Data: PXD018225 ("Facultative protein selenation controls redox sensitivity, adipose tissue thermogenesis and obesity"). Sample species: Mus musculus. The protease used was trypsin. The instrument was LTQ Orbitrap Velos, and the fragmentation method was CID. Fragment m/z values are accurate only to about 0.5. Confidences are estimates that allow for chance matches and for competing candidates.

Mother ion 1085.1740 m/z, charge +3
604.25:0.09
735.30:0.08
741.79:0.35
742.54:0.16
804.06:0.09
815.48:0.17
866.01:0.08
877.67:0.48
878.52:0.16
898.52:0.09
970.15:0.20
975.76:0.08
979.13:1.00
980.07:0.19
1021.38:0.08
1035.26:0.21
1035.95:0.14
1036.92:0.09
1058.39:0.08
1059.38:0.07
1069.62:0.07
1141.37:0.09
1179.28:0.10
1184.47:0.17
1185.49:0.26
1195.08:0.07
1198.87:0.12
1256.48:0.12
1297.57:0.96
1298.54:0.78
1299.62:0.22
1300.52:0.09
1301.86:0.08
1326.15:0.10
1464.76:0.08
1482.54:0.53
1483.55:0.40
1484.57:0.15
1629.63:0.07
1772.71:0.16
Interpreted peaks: 604.25: y2 +C(+125.05)K(+229.16), 735.30: y3 +M, 898.52: y4 +Y, 1141.37: y7 +GGE, 1256.48: y8 +D, 1482.54: y10 +PE, 741.79: y10^2, 1629.63: y11 +F, 815.48: y11^2, 866.01: y12^2 +T, 979.13: y14^2 +PE, 1035.26: y15^2 +L, 1021.38: b6, 1184.47: b7 +Y, 1297.57: b8 +L, 1464.76: y10-H2O, 804.06: b11-H2O^2, 877.67: b12-H2O^2, 1298.54: b8 iso1, 1483.55: y10 iso1
Peptide candidates:
#1 (+229.16)-GETYC(+125.05)LYLPETFPEDGGEYMC(+125.05)K(+229.16) - 99%
Modifications: a TMT 6/10/11-plex tag on the N-terminus, N-ethylmaleimide on C5, N-ethylmaleimide on C21 and a TMT 6/10/11-plex tag on K22
Chemical formula: C141[13C]8H215N27[15N]2O46S3
Precursor mass error: +7.8 ppm
Intensity explained: 70%
Bonds covered: 11 of 21
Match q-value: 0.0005
Residues whose order the peaks leave open: G1-L6, P9-E10, P13-E14, G16-E18, C21-K22